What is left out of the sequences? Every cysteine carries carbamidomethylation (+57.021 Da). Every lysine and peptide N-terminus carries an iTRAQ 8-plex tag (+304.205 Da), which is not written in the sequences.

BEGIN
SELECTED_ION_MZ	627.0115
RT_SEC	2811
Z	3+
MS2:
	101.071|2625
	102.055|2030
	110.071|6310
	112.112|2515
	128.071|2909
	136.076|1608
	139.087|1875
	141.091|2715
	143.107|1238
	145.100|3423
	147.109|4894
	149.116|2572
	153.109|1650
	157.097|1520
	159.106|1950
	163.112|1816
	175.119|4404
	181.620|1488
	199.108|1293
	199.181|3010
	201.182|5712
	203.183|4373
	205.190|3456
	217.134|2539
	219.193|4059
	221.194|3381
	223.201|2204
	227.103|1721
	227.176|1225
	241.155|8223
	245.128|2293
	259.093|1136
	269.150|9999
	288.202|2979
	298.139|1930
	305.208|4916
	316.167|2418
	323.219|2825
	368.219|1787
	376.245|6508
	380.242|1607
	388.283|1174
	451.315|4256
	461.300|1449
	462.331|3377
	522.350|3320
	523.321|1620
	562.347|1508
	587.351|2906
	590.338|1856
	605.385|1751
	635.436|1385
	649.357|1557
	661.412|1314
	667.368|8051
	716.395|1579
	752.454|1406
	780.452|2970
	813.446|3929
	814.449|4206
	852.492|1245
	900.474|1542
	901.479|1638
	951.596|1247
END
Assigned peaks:
175.119  y1 +R
288.202  y2 +L
587.351  y5 +AVE
716.395  y6 +E
813.446  y7 +P
900.474  y8 +S
376.245  b1 +A
523.321  b2 +F
667.368  b4 +SG
780.452  b5 +L
649.357  b4-H2O
298.139  int PEA
101.071  immonium Q
102.055  immonium E
901.479  y8 13C
Hits:
- AFSGLAQSPEAVELR, probability 99%
Molecular formula: C76[13C]7H135N22[15N]O26
Calculated monoisotopic mass: 1878.0154 Da
Backbone bonds with an ion: 10 of 14
Protein's organism: Capra hircus

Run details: Taxon: Capra hircus. The peptides come from proteins digested with trypsin. Instrument: Q Exactive HF.